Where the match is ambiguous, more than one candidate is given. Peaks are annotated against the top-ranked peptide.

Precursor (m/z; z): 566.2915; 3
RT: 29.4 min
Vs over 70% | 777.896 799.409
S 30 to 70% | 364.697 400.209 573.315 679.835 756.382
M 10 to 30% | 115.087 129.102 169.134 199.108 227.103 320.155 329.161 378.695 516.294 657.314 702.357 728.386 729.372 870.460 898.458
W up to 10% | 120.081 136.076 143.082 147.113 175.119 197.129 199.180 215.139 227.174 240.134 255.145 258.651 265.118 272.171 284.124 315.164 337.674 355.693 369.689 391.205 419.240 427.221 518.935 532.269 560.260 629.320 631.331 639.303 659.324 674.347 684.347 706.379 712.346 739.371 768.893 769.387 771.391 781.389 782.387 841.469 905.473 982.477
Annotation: y1 +R (175.119); y2 +P (272.171); y3 +F (419.240); y4 +P (516.294); y4²⁺ (258.651); y5 +G (573.315); y6 +E (702.357); y7 +P (799.409); y7²⁺ (400.209); y12²⁺ (679.835); y13²⁺ +V (729.372); y14²⁺ +P (777.896); y14³⁺ (518.935); b2 +AA (143.082); b3 +P (240.134); b9 (898.458); y2-NH3 (255.145); y6-H2O (684.347); y7-NH3 (782.387); y7-H2O²⁺ (391.205); y14-H2O²⁺ (768.893); y14-NH3²⁺ (769.387); a2 (115.087); a9 (870.460); internal PV-CO (169.134); internal PV (197.129); internal PE-CO (199.108); internal PE (227.103); internal PEG (284.124); internal PVGRC[+57.0215]S (657.314); immonium F (120.081)
Best match: AAPVGRC[+57.0215]SVPEGPFPR, 99%
Modifications: carbamidomethylation on C7; Molecular formula: C74H117N23O21S; Explained intensity: 67%; Measured neutral mass: 1695.853 Da

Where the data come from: Sample details: run type: standard. The spectra were recorded with HCD fragmentation. The peptides are synthetic standards.